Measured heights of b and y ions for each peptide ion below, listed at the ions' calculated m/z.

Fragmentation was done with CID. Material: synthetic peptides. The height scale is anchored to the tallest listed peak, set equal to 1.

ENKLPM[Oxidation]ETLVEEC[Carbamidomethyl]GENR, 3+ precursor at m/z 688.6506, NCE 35
238.117 <0.01> y4^2+
243.140 <0.02> b4^2+
244.093 <0.04> b2
289.162 <0.14> y2
318.132 <0.11> y5^2+
365.184 <0.02> b6^2+
372.188 <0.10> b3
382.653 <0.08> y6^2+
418.204 <0.08> y3
447.175 <0.12> y7^2+
475.226 <0.57> y4
480.229 <0.14> b8^2+
485.272 <0.18> b4
496.709 <0.33> y8^2+
536.771 <0.32> b9^2+
553.251 <0.08> y9^2+
582.325 <0.06> b5
586.305 <0.61> b10^2+
603.775 <0.14> y10^2+
635.257 <0.66> y5
650.826 <0.49> b11^2+
668.296 <0.15> y11^2+
715.348 <0.34> b12^2+
729.360 <0.07> b6
741.814 <0.02> y12^2+
764.299 <0.61> y6
790.340 <0.52> y13^2+
795.363 <0.27> b13^2+
823.874 <0.05> b14^2+
846.882 <0.13> y14^2+
858.403 <0.11> b7
888.395 <0.29> b15^2+
893.342 <1.00> y7
910.930 <0.14> y15^2+
945.416 <0.18> b16^2+
959.450 <0.11> b8
967.951 <0.02> y16^2+
992.410 <0.54> y8
1072.534 <0.12> b9
1105.494 <0.07> y9
1171.603 <0.08> b10
1206.542 <0.02> y10
1300.645 <0.04> b11
1429.688 <0.01> b12

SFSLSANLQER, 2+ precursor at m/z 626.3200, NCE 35
175.119 <0.01> y1
235.108 <0.11> b2
304.162 <0.33> y2
322.140 <0.12> b3
330.177 <0.01> y5^2+
365.696 <0.01> y6^2+
409.212 <0.02> y7^2+
432.220 <0.33> y3
435.224 <0.08> b4
465.754 <0.04> y8^2+
509.270 <0.40> y9^2+
522.256 <0.12> b5
545.304 <0.17> y4
582.804 <0.03> y10^2+
593.293 <0.13> b6
659.347 <0.50> y5
707.336 <0.05> b7
730.384 <0.52> y6
817.416 <1.00> y7
820.420 <0.13> b8
930.500 <0.22> y8
948.479 <0.09> b9
1017.532 <0.40> y9
1077.521 <0.07> b10

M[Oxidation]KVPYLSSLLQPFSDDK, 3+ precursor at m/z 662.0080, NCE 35
262.140 <0.02> y2
276.138 <0.01> b2
306.137 <0.01> y5^2+
318.165 <0.01> b5^2+
354.664 <0.05> y6^2+
374.707 <0.02> b6^2+
375.206 <0.03> b3
377.167 <0.02> y3
418.223 <0.03> b7^2+
418.693 <0.03> y7^2+
461.739 <0.05> b8^2+
464.199 <0.05> y4
472.259 <0.01> b4
475.235 <0.05> y8^2+
518.281 <0.25> b9^2+
531.777 <0.03> y9^2+
574.823 <0.48> b10^2+
575.293 <0.48> y10^2+
611.267 <0.05> y5
635.322 <0.10> b5
638.852 <1.00> b11^2+
675.351 <0.01> y12^2+
687.378 <0.01> b12^2+
708.320 <0.65> y6
748.406 <0.05> b6
756.883 <0.01> y13^2+
760.913 <0.04> b13^2+
804.429 <0.05> b14^2+
805.409 <0.06> y14^2+
835.438 <0.05> b7
836.378 <0.31> y7
854.943 <0.02> y15^2+
919.456 <0.05> b16^2+
922.470 <0.04> b8
949.463 <0.22> y8
1035.554 <0.05> b9
1062.547 <0.02> y9
1148.638 <0.02> b10
1149.579 <0.03> y10
1236.611 <0.01> y11
1276.697 <0.02> b11
1349.695 <0.01> y12

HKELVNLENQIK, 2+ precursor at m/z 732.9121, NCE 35
260.197 <0.05> y2
266.161 <0.22> b2
361.203 <0.18> b6^2+
388.255 <0.23> y3
395.204 <0.16> b3
479.272 <0.04> y8^2+
482.267 <0.05> b8^2+
502.298 <0.25> y4
508.288 <0.19> b4
539.288 <0.10> b9^2+
600.335 <0.16> y10^2+
603.317 <0.30> b10^2+
607.356 <0.37> b5
631.341 <0.24> y5
659.859 <0.32> b11^2+
664.383 <1.00> y11^2+
721.399 <0.19> b6
744.425 <0.13> y6
834.483 <0.18> b7
858.468 <0.46> y7
957.536 <0.36> y8
963.526 <0.24> b8
1070.620 <0.50> y9
1077.569 <0.18> b9
1199.663 <0.81> y10
1205.627 <0.15> b10
1318.711 <0.11> b11
1327.758 <0.05> y11

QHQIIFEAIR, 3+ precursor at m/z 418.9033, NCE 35
175.119 <0.06> y1
180.124 <0.01> y3^2+
197.595 <0.01> b3^2+
244.645 <0.04> y4^2+
254.137 <0.05> b4^2+
266.125 <0.01> b2
288.203 <0.23> y2
310.679 <0.73> b5^2+
318.179 <0.74> y5^2+
359.240 <0.31> y3
374.721 <0.16> y6^2+
384.214 <0.21> b6^2+
394.183 <0.01> b3
431.263 <0.01> y7^2+
448.735 <0.25> b7^2+
484.253 <0.11> b8^2+
488.283 <0.38> y4
495.293 <0.01> y8^2+
507.267 <0.47> b4
540.795 <0.02> b9^2+
563.822 <0.01> y9^2+
620.352 <0.33> b5
635.351 <1.00> y5
748.435 <0.02> y6
767.420 <0.03> b6
861.519 <0.01> y7
896.462 <0.01> b7
967.500 <0.01> b8

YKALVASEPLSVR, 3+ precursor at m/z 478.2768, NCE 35
175.119 <0.02> y1
181.113 <0.01> y3^2+
182.105 <0.01> b3^2+
237.655 <0.01> y4^2+
274.187 <0.03> y2
286.182 <0.94> y5^2+
288.181 <0.01> b5^2+
292.166 <0.03> b2
323.700 <0.03> b6^2+
350.703 <0.02> y6^2+
361.219 <0.14> y3
363.203 <0.01> b3
367.216 <0.06> b7^2+
394.219 <0.06> y7^2+
429.738 <0.07> y8^2+
431.737 <0.87> b8^2+
474.303 <0.04> y4
476.287 <0.01> b4
535.814 <0.01> y10^2+
536.805 <0.03> b10^2+
571.332 <1.00> y11^2+
571.356 <1.00> y5
575.355 <0.08> b5
580.322 <0.02> b11^2+
629.856 <0.01> b12^2+
635.380 <0.01> y12^2+
646.392 <0.11> b6
700.399 <0.04> y6
733.424 <0.05> b7
787.431 <0.03> y7
858.468 <0.01> y8
862.467 <0.27> b8
957.536 <0.01> y9
959.520 <0.01> b9

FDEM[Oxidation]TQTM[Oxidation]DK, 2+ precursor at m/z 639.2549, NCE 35
262.140 <0.18> y2
263.103 <0.32> b2
370.168 <0.01> y6^2+
392.145 <0.25> b3
409.175 <0.35> y3
443.686 <0.01> y7^2+
508.207 <0.36> y8^2+
510.223 <1.00> y4
539.181 <0.41> b4
565.721 <0.14> y9^2+
739.329 <0.85> y6
768.287 <0.31> b6
869.335 <0.14> b7
886.365 <0.57> y7
1015.407 <0.43> y8
1016.370 <0.28> b8
1130.434 <0.11> y9
1131.397 <0.20> b9

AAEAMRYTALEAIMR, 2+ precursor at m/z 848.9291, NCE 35
272.124 <0.02> b3
306.159 <0.02> y2
343.161 <0.03> b4
397.187 <0.01> b7^2+
402.226 <0.02> y7^2+
419.243 <0.02> y3
447.711 <0.01> b8^2+
474.202 <0.04> b5
483.229 <0.01> b9^2+
490.281 <0.32> y4
534.281 <0.01> y9^2+
539.771 <0.03> b10^2+
604.292 <0.05> b11^2+
612.332 <0.04> y10^2+
619.323 <0.08> y5
630.303 <0.11> b6
639.811 <0.03> b12^2+
677.852 <0.03> y11^2+
696.353 <0.01> b13^2+
713.371 <1.00> y12^2+
732.407 <0.11> y6
777.892 <0.04> y13^2+
793.366 <0.04> b7
803.444 <0.18> y7
813.411 <0.03> y14^2+
894.414 <0.06> b8
904.492 <0.24> y8
965.451 <0.11> b9
1067.555 <0.45> y9
1078.535 <0.12> b10
1207.578 <0.48> b11
1223.656 <0.01> y10
1278.615 <0.19> b12
1391.699 <0.14> b13
1425.734 <0.01> y12
1522.739 <0.15> b14

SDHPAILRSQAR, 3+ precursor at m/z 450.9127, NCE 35
170.566 <0.01> b3^2+
175.119 <0.01> y1
203.066 <0.01> b2
231.127 <0.01> y4^2+
246.156 <0.01> y2
309.178 <0.01> y5^2+
311.153 <0.01> b6^2+
340.125 <0.08> b3
365.720 <0.01> y6^2+
374.215 <0.01> y3
422.262 <0.03> y7^2+
437.178 <0.01> b4
457.780 <0.03> y8^2+
461.247 <0.01> y4
489.262 <0.01> b9^2+
506.307 <1.00> y9^2+
508.215 <0.01> b5
553.291 <0.01> b10^2+
574.836 <0.14> y10^2+
588.810 <0.01> b11^2+
617.348 <0.01> y5
621.299 <0.01> b6
632.349 <0.01> y11^2+
730.432 <0.01> y6
734.383 <0.01> b7
843.516 <0.01> y7
890.484 <0.01> b8
914.553 <0.01> y8

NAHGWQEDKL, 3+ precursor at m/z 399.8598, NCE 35
132.102 <0.03> y1
162.077 <0.01> b3^2+
186.087 <0.02> b2
188.116 <0.01> y3^2+
252.637 <0.09> y4^2+
260.197 <0.04> y2
283.627 <0.25> b5^2+
316.666 <0.35> y5^2+
323.146 <0.02> b3
347.656 <0.28> b6^2+
375.224 <0.37> y3
380.168 <0.05> b4
409.706 <0.01> y6^2+
412.178 <0.10> b7^2+
438.217 <0.03> y7^2+
469.691 <0.03> b8^2+
504.266 <1.00> y4
506.746 <0.22> y8^2+
533.739 <0.17> b9^2+
542.265 <0.29> y9^2+
566.247 <0.18> b5
632.325 <0.11> y5
694.306 <0.05> b6
818.404 <0.01> y6
823.348 <0.01> b7
875.426 <0.01> y7
938.375 <0.02> b8

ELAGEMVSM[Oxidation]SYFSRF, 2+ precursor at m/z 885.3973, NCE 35
314.171 <0.01> b3
322.187 <0.05> y2
371.193 <0.01> b4
409.219 <0.20> y3
477.213 <0.01> y7^2+
500.235 <0.05> b5
556.288 <0.41> y4
570.263 <0.01> y9^2+
631.276 <0.09> b6
635.783 <0.02> y10^2+
700.305 <0.03> y11^2+
719.351 <0.17> y5
728.815 <0.06> y12^2+
730.344 <0.24> b7
764.334 <0.16> y13^2+
802.858 <0.52> b14^2+
806.383 <0.35> y6
817.376 <0.06> b8
953.419 <0.19> y7
964.411 <0.11> b9
1040.451 <1.00> y8
1051.443 <0.06> b10
1139.519 <0.36> y9
1214.507 <0.13> b11
1270.559 <0.30> y10
1361.575 <0.17> b12
1399.602 <0.04> y11
1448.607 <0.06> b13
1456.624 <0.09> y12
1527.661 <0.03> y13

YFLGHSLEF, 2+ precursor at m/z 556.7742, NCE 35
166.086 <0.17> y1
295.129 <0.06> y2
309.655 <0.01> b5^2+
311.139 <0.33> b2
316.656 <0.01> y5^2+
401.708 <0.02> y7^2+
408.213 <0.01> y3
409.713 <0.02> b7^2+
424.223 <0.06> b3
474.235 <0.43> b8^2+
481.245 <0.01> b4
495.245 <0.02> y4
618.303 <0.07> b5
632.304 <0.02> y5
689.325 <0.23> y6
705.336 <0.02> b6
802.409 <0.70> y7
818.420 <0.31> b7
947.462 <1.00> b8
949.478 <0.06> y8

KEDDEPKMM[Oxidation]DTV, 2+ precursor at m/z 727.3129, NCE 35
219.134 <0.03> y2
258.145 <0.06> b2
334.161 <0.01> y3
373.172 <0.23> b3
419.196 <0.01> y7^2+
481.196 <0.04> y4
487.218 <0.02> b8^2+
488.199 <0.61> b4
541.231 <0.03> y9^2+
560.736 <0.07> b9^2+
612.237 <0.14> y5
617.241 <0.67> b5
618.250 <0.91> b10^2+
663.265 <0.18> y11^2+
668.773 <0.50> b11^2+
714.294 <0.12> b6
740.332 <0.05> y6
837.384 <1.00> y7
842.389 <0.27> b7
966.427 <0.45> y8
973.430 <0.13> b8
1081.454 <0.26> y9
1120.465 <0.05> b9
1196.481 <0.20> y10
1235.492 <0.05> b10
1325.524 <0.23> y11
1336.540 <0.01> b11

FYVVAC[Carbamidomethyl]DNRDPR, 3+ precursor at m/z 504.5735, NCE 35
175.119 <0.03> y1
194.103 <0.01> y3^2+
272.154 <0.64> y4^2+
272.172 <0.64> y2
311.139 <0.25> b2
329.175 <0.01> y5^2+
387.199 <0.02> y3
410.207 <0.12> b3
466.704 <0.03> y7^2+
509.276 <0.01> b4
543.300 <0.01> y4
551.757 <0.34> y9^2+
563.261 <0.01> b9^2+
580.313 <0.02> b5
601.291 <1.00> y10^2+
620.774 <0.85> b10^2+
657.343 <0.01> y5
682.822 <0.06> y11^2+
740.344 <0.01> b6
772.370 <0.01> y6
855.371 <0.01> b7
932.400 <0.01> y7
969.413 <0.01> b8